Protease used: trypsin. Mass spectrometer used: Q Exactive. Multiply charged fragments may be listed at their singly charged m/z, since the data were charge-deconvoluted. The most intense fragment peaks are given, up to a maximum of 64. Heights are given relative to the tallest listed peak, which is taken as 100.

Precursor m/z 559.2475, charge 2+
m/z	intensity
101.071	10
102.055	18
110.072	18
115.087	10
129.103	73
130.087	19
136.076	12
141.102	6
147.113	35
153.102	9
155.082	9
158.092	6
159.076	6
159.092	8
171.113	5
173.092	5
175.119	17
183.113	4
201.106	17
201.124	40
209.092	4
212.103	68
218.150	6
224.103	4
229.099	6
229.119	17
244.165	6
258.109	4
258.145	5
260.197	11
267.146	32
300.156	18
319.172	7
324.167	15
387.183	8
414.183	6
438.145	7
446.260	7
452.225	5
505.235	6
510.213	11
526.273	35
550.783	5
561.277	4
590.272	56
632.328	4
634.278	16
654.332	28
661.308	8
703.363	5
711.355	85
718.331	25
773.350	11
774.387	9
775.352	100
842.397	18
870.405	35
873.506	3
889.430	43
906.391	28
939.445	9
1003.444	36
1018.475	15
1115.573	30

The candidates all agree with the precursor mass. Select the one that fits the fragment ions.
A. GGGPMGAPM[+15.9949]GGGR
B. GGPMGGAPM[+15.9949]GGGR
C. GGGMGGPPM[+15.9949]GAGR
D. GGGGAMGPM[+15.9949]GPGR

B = GGPMGGAPM[+15.9949]GGGR. In terms of matched b and y ions, the counts are 5 for A, 8 for B, 2 for C and 2 for D.

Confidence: 0.99
Peaks accounted for:
ion	m/z
y1-NH3	158.092
y1	175.119
b3	212.103
internal-PMGGA	414.183
b7-H2O	510.213
y6-CH4SO	526.273
y6	590.272
y8-CH4SO	654.332
y7	661.308
y9-CH4SO	711.355
y8	718.331
y9	775.352
y10-CH4SO	842.397
y10	906.391
y11-CH4SO	939.445
y11	1003.444